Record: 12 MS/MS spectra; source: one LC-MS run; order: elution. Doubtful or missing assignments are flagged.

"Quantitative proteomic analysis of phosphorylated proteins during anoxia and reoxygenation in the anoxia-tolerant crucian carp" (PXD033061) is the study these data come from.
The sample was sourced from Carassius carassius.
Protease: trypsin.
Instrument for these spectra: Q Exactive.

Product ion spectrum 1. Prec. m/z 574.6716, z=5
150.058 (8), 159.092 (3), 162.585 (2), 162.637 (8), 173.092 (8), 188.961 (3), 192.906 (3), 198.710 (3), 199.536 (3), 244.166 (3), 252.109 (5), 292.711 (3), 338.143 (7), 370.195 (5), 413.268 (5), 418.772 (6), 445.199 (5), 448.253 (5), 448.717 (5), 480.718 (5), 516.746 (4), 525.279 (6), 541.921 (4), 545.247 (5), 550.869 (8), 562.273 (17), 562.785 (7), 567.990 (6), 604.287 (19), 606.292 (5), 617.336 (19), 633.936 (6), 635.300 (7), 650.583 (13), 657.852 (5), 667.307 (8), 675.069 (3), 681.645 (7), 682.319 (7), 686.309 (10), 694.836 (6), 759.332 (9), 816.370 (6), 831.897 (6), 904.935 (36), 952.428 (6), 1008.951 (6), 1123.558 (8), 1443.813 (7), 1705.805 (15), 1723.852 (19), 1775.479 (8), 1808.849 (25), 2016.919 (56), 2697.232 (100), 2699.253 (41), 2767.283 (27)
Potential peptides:
1) TAGGHAEHDGKPYC(cam)HKPC(cam)YAALFGPK - 60%
Observed mass: 2868.322 Da
Fragment assignments:
244.166 → y2
448.253 → y4
1123.558 → y10
562.273 → y10(2+)
1808.849 → y15
904.935 → y15(2+)
2697.232 → y24
173.092 → b2
252.109 → int GGH
338.143 → int HAE
686.309 → int PYC(cam)HK

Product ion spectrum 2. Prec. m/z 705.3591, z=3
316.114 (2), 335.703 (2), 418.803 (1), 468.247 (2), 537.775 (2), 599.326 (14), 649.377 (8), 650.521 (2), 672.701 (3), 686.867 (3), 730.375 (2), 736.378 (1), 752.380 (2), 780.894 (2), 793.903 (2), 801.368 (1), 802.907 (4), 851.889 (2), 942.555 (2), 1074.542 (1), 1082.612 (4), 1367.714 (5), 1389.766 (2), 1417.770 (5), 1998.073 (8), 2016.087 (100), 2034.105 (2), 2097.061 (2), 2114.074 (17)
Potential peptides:
1) PIRPGQPPVAS(ph)PTHPNVNR - 85%
2) PIRPGQPPVASPT(ph)HPNVNR - 5%
Positional isomers that this scan does not fully resolve.
Calculated monoisotopic mass: 2113.0582 Da
Share of listed intensity explained: 30%
Bond coverage: 4 of 18
Observed mass: 2113.055 Da
Fragment assignments for the leading candidate:
599.326 → y5
736.378 → y6
649.377 → b6
942.555 → b9
1074.542 → y10-H3PO4
537.775 → y10-H3PO4(2+)
1367.714 → y13-H3PO4
1082.612 → b11-H3PO4
1417.770 → b14-H3PO4
672.701 → precursor-H3PO4(3+)
2114.074 → precursor

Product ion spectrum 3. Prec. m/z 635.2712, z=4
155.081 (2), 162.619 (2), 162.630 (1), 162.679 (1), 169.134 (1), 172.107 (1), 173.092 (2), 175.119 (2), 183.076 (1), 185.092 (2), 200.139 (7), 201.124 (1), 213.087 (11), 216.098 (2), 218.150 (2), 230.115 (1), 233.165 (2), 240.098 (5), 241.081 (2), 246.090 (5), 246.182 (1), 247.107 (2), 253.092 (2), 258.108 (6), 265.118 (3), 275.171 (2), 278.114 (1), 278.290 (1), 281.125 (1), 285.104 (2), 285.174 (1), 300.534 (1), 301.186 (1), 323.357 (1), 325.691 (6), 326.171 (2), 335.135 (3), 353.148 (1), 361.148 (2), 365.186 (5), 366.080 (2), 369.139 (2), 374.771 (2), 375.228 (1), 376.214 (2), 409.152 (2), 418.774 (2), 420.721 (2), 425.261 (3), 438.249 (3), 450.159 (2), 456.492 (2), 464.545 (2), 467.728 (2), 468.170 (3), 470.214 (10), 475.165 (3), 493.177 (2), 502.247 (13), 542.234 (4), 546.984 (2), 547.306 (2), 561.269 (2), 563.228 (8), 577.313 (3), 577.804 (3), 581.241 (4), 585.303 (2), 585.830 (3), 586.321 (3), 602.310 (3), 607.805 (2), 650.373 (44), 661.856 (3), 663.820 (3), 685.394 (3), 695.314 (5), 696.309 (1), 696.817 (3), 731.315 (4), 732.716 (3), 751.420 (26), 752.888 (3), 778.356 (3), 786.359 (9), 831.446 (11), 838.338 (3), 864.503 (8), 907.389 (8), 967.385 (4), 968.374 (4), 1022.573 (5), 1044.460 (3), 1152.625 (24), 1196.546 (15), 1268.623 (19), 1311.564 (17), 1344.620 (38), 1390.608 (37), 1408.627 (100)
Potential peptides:
1) MNYTAEQEYPDLSQHNN(deam)HM(ox)AK - 65%
2) MNYTAEQEYPDLSQHN(deam)NHM(ox)AK - 30%
Positional isomers that this scan does not fully resolve.
Source protein: creatine kinase (ckbb, A0A6P6RNX1)
Observed mass: 2537.056 Da
Fragment assignments for the leading candidate:
218.150 → y2
365.186 → y3
502.247 → y4
731.315 → y6
542.234 → y9(2+)
1196.546 → y10
1311.564 → y11
1408.627 → y12
470.214 → y12(3+)
786.359 → y13(2+)
246.090 → b2
409.152 → b3
581.241 → b5
838.338 → b7
967.385 → b8
200.139 → y2-H2O
201.124 → y2-NH3
301.186 → y3-CH4SO
438.249 → y4-CH4SO
1344.620 → y12-CH4SO
1390.608 → y12-H2O
696.309 → y12-NH3(2+)
493.177 → b4-NH3
563.228 → b5-H2O
155.081 → int TA-H2O
173.092 → int TA
185.092 → int PD-CO
213.087 → int PD
216.098 → int SQ
230.115 → int EQ-CO
240.098 → int EQ-H2O
247.107 → int YT-H2O
253.092 → int N(deam)H
258.108 → int EQ
265.118 → int YT
278.114 → int NY
285.104 → int HM(ox)
326.171 → int PDL

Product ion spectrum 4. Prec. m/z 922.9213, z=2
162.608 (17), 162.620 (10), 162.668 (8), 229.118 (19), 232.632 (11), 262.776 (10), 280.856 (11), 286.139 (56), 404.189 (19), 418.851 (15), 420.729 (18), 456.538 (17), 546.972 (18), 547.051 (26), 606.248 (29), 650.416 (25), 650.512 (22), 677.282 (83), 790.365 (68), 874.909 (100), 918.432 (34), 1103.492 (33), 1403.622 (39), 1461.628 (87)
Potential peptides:
1) DLGVGN(deam)GQNAQLASDNDR - 85%
Calculated monoisotopic mass: 1843.8296 Da
Share of listed intensity explained: 49%
Bond coverage: 9 of 17
Observed mass: 1843.828 Da
Fragment assignments:
404.189 → y3
606.248 → y5
677.282 → y6
790.365 → y7
918.432 → y8
1103.492 → y10
1403.622 → y13
229.118 → b2
286.139 → b3

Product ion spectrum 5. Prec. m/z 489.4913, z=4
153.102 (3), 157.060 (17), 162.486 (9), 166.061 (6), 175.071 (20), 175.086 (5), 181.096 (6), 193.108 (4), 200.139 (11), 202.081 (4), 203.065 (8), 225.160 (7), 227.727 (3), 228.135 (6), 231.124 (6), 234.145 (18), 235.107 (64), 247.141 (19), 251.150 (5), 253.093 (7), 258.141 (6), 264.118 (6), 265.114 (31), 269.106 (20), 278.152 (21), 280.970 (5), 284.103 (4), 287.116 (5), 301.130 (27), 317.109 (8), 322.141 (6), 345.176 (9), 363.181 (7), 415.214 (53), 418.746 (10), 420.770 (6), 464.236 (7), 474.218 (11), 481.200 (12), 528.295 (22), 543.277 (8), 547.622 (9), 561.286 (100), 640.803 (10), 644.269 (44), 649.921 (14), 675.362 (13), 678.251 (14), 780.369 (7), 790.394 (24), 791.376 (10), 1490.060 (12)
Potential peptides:
1) N(deam)SNLDKHNLQDFIHMK - 75%
2) NSN(deam)LDKHNLQDFIHMK - 10%
Positional isomers that this scan does not fully resolve.
Observed mass: 1953.936 Da
Fragment assignments for the leading candidate:
278.152 → y2
415.214 → y3
528.295 → y4
675.362 → y5
790.394 → y6
203.065 → b2
317.109 → b3
640.803 → b11(2+)
175.071 → a2

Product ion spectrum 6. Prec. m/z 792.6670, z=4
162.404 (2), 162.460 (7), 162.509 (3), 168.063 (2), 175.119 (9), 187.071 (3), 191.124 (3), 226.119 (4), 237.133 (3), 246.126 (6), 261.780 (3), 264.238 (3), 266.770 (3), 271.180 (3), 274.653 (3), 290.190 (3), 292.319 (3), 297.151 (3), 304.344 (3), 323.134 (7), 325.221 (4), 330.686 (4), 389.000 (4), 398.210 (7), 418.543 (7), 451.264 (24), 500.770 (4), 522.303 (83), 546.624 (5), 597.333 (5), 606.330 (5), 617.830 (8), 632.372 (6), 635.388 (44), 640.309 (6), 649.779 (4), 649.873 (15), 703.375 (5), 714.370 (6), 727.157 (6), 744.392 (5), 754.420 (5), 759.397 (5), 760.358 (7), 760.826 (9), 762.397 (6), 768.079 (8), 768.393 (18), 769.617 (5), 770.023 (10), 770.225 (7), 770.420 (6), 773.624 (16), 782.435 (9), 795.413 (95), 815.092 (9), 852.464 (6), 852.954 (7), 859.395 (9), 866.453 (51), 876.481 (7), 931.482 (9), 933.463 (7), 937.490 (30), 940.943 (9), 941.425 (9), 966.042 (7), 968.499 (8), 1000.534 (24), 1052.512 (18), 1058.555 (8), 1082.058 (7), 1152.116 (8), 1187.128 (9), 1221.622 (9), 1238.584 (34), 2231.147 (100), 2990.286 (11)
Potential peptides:
1) NNKPVHTTILN(deam)PHVHLIGEDAAC(cam)IAYIR - 45%
2) N(deam)NKPVHTTILNPHVHLIGEDAAC(cam)IAYIR - 15%
3) NN(deam)KPVHTTILNPHVHLIGEDAAC(cam)IAYIR - 10%
Positional isomers that this scan does not fully resolve.
Observed mass: 3166.639 Da
Fragment assignments for the leading candidate:
175.119 → y1
451.264 → y3
522.303 → y4
635.388 → y5
795.413 → y6
398.210 → y6(2+)
866.453 → y7
937.490 → y8
1052.512 → y9
1238.584 → y11
1082.058 → y19(2+)
759.397 → y20(3+)
852.464 → b15(2+)
606.330 → b16(3+)
1058.555 → b19(2+)
2231.147 → b20
744.392 → b20(3+)
768.079 → b21(3+)
1187.128 → b22(2+)
271.180 → y2-NH3
187.071 → int GE
237.133 → int VH
325.221 → int KPV

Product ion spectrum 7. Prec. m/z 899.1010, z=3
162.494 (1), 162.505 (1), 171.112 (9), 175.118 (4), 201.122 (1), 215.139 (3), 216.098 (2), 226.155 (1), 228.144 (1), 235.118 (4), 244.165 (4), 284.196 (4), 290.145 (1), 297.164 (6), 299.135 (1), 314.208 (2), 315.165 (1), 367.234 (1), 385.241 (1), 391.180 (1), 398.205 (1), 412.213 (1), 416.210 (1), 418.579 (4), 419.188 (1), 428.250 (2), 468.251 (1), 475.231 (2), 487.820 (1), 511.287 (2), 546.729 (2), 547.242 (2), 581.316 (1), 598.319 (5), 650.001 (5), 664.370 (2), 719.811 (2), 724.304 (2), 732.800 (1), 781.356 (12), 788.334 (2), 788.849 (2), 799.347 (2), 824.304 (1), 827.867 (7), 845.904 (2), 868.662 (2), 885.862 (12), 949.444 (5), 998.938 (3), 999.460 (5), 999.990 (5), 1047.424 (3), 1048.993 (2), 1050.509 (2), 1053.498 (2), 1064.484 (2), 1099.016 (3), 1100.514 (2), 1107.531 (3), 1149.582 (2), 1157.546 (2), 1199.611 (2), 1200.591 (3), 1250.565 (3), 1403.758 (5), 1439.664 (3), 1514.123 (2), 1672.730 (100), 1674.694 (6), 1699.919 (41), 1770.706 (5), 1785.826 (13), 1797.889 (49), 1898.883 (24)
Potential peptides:
1) AVLTNTVIIPHSTWDVS(ph)PHQEDR - 99%
Calculated monoisotopic mass: 2694.2803 Da
Share of listed intensity explained: 54%
Bond coverage: 12 of 22
Source protein: Catenin delta-2-like isoform X1 (LOC113066243, A0A6P6MBG2)
Observed mass: 2694.281 Da
Fragment assignments:
175.118 → y1
290.145 → y2
419.188 → y3
547.242 → y4
781.356 → y6
391.180 → y6(2+)
1047.424 → y8
1770.706 → y14
885.862 → y14(2+)
998.938 → y16(2+)
1099.016 → y18(2+)
171.112 → b2
284.196 → b3
385.241 → b4
949.444 → y8-H3PO4
475.231 → y8-H3PO4(2+)
1064.484 → y9-H3PO4
1250.565 → y10-H3PO4
719.811 → y12-H3PO4(2+)
1672.730 → y14-H3PO4
1785.826 → y15-H3PO4
1898.883 → y16-H3PO4
1157.546 → y20-H3PO4(2+)
367.234 → b4-H2O
201.122 → int TV
215.139 → int LT
216.098 → int TN
235.118 → int PH
314.208 → int VLT
315.165 → int NTV
416.210 → int TNTV
428.250 → int VLTN
724.304 → int PHSTWD

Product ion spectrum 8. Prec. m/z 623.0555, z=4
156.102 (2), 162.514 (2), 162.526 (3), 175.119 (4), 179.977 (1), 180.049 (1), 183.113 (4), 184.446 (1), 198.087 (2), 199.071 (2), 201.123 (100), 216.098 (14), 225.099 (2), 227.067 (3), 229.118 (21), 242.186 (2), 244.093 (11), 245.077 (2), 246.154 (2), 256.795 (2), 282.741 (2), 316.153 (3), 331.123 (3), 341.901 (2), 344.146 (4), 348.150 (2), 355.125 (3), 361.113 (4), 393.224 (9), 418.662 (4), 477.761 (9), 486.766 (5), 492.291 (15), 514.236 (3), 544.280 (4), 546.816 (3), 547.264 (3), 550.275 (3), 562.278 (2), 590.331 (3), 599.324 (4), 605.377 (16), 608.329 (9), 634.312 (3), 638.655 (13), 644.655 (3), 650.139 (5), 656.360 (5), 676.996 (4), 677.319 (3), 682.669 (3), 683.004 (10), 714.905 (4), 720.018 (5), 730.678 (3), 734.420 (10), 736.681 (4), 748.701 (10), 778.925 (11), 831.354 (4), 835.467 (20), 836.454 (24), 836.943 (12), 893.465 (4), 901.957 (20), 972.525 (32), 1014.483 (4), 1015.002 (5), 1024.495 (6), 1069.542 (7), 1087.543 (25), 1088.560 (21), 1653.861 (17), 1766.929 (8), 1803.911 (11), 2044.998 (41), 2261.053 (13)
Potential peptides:
1) DLSQDQMDEVLKN(deam)HTEIVFAR - 99%
Calculated monoisotopic mass: 2488.1904 Da
Share of listed intensity explained: 59%
Bond coverage: 15 of 20
Observed mass: 2488.193 Da
Fragment assignments:
175.119 → y1
246.154 → y2
393.224 → y3
492.291 → y4
605.377 → y5
734.420 → y6
835.467 → y7
972.525 → y8
486.766 → y8(2+)
1087.543 → y9
544.280 → y9(2+)
608.329 → y10(2+)
778.925 → y13(2+)
901.957 → y15(2+)
682.669 → y17(3+)
229.118 → b2
316.153 → b3
477.761 → y8-H2O(2+)
1069.542 → y9-H2O
599.324 → y10-H2O(2+)
656.360 → y11-NH3(2+)
1653.861 → y14-H2O
201.123 → a2
198.087 → int SQ-H2O
216.098 → int SQ
227.067 → int DE-H2O
242.186 → int LK
244.093 → int QD
245.077 → int DE
331.123 → int SQD
344.146 → int DEV

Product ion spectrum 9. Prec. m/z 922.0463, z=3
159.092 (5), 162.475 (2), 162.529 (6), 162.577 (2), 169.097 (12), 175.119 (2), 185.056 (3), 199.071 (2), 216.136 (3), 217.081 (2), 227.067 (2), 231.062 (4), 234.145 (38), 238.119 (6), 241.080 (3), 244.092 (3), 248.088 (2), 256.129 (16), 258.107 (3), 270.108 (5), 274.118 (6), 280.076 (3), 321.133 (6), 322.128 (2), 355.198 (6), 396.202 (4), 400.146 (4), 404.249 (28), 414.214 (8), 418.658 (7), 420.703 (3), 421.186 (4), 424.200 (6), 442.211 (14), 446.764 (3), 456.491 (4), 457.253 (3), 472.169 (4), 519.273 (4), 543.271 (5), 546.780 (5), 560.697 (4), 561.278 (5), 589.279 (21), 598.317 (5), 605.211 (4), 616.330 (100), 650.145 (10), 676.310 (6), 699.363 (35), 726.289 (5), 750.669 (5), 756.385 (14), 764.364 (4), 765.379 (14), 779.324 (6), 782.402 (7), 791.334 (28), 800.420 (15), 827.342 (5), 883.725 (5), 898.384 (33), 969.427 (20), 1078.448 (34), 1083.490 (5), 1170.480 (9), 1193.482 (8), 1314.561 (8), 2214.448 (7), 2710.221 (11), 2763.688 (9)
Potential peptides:
1) PASWFSDTADDQESGSNATT(ph)PDGISK - 95%
Calculated monoisotopic mass: 2763.1185 Da
Share of listed intensity explained: 72%
Bond coverage: 16 of 25
Source protein: Uncharacterized protein C7orf57-like (LOC113050809, A0A6P6KCD5)
Observed mass: 2763.117 Da
Fragment assignments:
234.145 → y2
404.249 → y4
519.273 → y5
616.330 → y6
898.384 → y8
969.427 → y9
1083.490 → y10
1314.561 → y13
169.097 → b2
256.129 → b3
442.211 → b4
589.279 → b5
676.310 → b6
791.334 → b7
1078.448 → b10
1193.482 → b11
216.136 → y2-H2O
598.317 → y6-H2O
699.363 → y7-H3PO4
779.324 → y7-H2O
800.420 → y8-H3PO4
238.119 → b3-H2O
424.200 → b4-H2O
414.214 → a4
561.278 → a5
199.071 → int DT-H2O
217.081 → int DT
231.062 → int DD
244.092 → int DQ
258.107 → int QE
270.108 → int PDG
274.118 → int SW
421.186 → int SWF
159.092 → imm. W

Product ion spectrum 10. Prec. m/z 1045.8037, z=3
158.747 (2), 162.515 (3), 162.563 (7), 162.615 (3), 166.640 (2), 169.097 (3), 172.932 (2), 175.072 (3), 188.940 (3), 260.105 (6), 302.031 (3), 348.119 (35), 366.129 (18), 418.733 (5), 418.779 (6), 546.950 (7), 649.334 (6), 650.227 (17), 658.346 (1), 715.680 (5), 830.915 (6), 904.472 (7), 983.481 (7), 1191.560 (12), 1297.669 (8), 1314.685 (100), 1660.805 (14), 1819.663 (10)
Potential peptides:
1) DSYMQEFDTC(cam)VVSC(cam)VPAELTLENN(deam)GKK - 50%
2) DSYMQEFDTC(cam)VVSC(cam)VPAELTLEN(deam)NGKK - 10%
Positional isomers that this scan does not fully resolve.
Observed mass: 3134.389 Da
Fragment assignments for the leading candidate:
904.472 → y8
1314.685 → y12
1660.805 → y15
830.915 → y15(2+)
1191.560 → y21(2+)
366.129 → b3
1297.669 → y12-NH3
649.334 → y12-NH3(2+)
348.119 → b3-H2O
175.072 → a2
169.097 → int PA
260.105 → int MQ

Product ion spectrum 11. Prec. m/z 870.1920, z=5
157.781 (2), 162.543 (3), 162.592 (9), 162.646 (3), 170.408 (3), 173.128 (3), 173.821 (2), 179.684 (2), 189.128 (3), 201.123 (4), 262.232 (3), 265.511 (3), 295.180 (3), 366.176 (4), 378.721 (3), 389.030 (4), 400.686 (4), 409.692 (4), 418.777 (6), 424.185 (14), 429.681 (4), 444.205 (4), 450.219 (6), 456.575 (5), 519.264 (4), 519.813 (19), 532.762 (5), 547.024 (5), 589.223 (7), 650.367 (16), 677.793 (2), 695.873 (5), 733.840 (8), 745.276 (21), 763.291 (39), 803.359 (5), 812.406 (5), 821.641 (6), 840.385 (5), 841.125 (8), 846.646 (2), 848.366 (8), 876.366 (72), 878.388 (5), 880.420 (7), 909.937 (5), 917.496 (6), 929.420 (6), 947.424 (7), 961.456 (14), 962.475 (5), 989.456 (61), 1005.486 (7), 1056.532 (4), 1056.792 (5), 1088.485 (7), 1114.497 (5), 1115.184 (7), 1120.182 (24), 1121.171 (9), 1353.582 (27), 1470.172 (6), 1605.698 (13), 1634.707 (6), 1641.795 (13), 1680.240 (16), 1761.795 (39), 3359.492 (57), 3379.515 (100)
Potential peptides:
1) DRDSDSSIIPPNN(deam)GHLSVFC(cam)ELMGVTYQDMSHWLC(cam)HK - 50%
2) DRDSDSSIIPPN(deam)NGHLSVFC(cam)ELMGVTYQDMSHWLC(cam)HK - 10%
Observed mass: 4345.924 Da
Fragment assignments for the leading candidate:
444.205 → y3
880.420 → y6
1605.698 → y12
803.359 → y12(2+)
1761.795 → y14
1120.182 → y28(3+)
589.223 → b5
763.291 → b7
876.366 → b8
989.456 → b9
745.276 → b7-H2O
429.681 → b8-H2O(2+)
424.185 → int PPNN(deam)

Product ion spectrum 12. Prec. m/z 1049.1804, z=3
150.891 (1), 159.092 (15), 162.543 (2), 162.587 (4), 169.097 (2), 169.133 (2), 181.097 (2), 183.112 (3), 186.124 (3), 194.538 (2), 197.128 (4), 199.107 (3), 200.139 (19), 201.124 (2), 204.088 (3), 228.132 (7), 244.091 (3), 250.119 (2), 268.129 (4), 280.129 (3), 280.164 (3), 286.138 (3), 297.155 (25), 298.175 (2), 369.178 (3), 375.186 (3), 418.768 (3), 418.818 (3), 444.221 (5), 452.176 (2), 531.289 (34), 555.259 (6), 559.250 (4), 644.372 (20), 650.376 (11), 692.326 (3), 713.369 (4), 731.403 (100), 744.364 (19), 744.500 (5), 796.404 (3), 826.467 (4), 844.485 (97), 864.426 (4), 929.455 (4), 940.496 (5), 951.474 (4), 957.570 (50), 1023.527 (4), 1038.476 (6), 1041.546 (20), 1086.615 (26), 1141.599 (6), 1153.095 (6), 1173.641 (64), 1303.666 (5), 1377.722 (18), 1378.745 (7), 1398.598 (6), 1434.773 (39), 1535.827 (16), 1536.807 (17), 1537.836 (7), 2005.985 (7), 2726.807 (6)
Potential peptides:
1) NIS(ph)FDGKPVTPTSWTGGFSEILSLRDQL - 99%
Calculated monoisotopic mass: 3144.5169 Da
Share of listed intensity explained: 82%
Bond coverage: 13 of 27
Observed mass: 3144.519 Da
Fragment assignments:
375.186 → y3
531.289 → y4
644.372 → y5
731.403 → y6
844.485 → y7
957.570 → y8
1086.615 → y9
1173.641 → y10
1377.722 → y12
1434.773 → y13
1535.827 → y14
228.132 → b2
1038.476 → b9
826.467 → y7-H2O
1303.666 → y11-NH3
297.155 → b3-H3PO4
444.221 → b4-H3PO4
559.250 → b5-H3PO4
744.364 → b7-H3PO4
940.496 → b9-H3PO4
1041.546 → b10-H3PO4
864.426 → b17-H3PO4(2+)
200.139 → a2
169.133 → int PV-CO
181.097 → int TP-H2O
183.112 → int VT-H2O
186.124 → int GK
197.128 → int PV
199.107 → int TP
201.124 → int VT
244.091 → int DQ
268.129 → int PTS-H2O
280.164 → int PVT-H2O
286.138 → int PTS
298.175 → int PVT
159.092 → imm. W